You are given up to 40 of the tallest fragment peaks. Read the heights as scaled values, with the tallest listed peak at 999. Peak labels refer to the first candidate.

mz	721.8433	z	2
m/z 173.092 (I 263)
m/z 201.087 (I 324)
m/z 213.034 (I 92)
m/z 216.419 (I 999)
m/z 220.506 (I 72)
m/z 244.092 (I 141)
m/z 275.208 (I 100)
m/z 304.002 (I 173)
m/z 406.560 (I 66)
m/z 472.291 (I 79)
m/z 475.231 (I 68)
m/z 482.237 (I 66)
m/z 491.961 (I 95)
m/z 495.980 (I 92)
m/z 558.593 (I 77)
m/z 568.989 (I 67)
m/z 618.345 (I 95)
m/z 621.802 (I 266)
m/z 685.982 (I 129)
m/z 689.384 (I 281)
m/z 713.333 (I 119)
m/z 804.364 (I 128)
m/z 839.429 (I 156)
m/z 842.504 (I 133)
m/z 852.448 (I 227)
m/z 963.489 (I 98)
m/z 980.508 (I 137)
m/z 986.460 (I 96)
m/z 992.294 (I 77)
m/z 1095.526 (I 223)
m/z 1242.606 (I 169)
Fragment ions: a2 173.092 | b2 201.087 | internal DQ 244.092 | y2 275.208 | y8-17^2 482.237 | y5 618.345 | y10^2 621.802 | y6 689.384 | prec-17^2 713.333 | y7 852.448 | y8-17 963.489 | y8 980.508 | y9 1095.526 | y10 1242.606
Ranking:
1) AEFDQYAEDVKK (99%)
PTMs: none
Theoretical neutral mass: 1441.6725 Da
Mass error: -0.3 ppm
Cleavages seen: 7 of 11
Protein: Acbd7 protein (acbd7, Q4V8S5)
Residues the ladder does not order: A1-E2, E8-V10

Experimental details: The biological material was derived from Danio rerio. Recorded for this sample: material: photoreceptor outer segments (retina); genotype: wild type sibling; time: adult, 5 months; extract: sucrose gradient enriched outer segments. The protease here was trypsin. Recorded with HCD fragmentation (instrument: Q Exactive HF).